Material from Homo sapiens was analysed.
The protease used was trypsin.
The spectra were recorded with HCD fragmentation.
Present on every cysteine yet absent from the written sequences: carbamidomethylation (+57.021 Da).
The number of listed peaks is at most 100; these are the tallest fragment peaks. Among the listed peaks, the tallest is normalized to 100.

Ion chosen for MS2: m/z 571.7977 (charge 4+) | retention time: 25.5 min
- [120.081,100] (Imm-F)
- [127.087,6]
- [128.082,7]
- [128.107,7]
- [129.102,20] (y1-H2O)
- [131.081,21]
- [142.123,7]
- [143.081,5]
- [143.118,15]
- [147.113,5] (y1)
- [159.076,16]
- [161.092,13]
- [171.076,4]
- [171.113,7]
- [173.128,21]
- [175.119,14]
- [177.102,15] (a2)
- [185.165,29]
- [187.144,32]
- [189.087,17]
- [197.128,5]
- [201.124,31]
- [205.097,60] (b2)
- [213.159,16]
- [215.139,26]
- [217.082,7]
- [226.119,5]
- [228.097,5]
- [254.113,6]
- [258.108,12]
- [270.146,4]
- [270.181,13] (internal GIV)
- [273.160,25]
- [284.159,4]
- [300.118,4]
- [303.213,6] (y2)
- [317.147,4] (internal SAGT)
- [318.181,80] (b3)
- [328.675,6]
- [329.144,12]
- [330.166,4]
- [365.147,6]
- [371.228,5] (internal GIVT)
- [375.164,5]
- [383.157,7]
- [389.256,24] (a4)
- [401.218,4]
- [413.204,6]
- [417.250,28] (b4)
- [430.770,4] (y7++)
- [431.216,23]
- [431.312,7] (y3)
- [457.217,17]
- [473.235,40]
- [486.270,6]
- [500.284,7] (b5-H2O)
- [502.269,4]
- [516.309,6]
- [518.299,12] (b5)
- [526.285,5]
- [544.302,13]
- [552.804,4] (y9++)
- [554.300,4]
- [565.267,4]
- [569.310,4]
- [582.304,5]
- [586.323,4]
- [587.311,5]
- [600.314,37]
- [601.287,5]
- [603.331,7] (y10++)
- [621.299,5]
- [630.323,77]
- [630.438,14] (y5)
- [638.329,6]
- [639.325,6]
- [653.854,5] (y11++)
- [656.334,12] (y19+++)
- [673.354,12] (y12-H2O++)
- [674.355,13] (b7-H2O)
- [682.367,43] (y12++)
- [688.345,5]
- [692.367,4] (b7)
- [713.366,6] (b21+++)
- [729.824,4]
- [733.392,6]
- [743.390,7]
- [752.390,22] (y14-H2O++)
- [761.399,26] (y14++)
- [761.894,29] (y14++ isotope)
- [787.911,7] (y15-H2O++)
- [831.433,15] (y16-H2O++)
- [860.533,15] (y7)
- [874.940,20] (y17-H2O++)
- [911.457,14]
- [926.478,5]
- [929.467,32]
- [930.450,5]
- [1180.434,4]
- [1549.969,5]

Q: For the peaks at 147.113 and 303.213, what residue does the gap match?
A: The spacing comes out at 156.100. That corresponds to arginine (R), residue mass 156.101.

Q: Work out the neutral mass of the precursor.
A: 2283.162 Da, which is the difference m/z − 1.00728 multiplied by 4.

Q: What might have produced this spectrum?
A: FGIVTSSAGTGTTEDTEAKKRK
ID confidence: high

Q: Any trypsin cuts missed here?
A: 3, C-terminal to K19, K20 and R21.

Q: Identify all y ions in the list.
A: y1, y2, y3, y5, y7, y9, y10, y11, y12, y14 and y19.

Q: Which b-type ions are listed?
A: b2, b3, b4, b5, b7 and b21.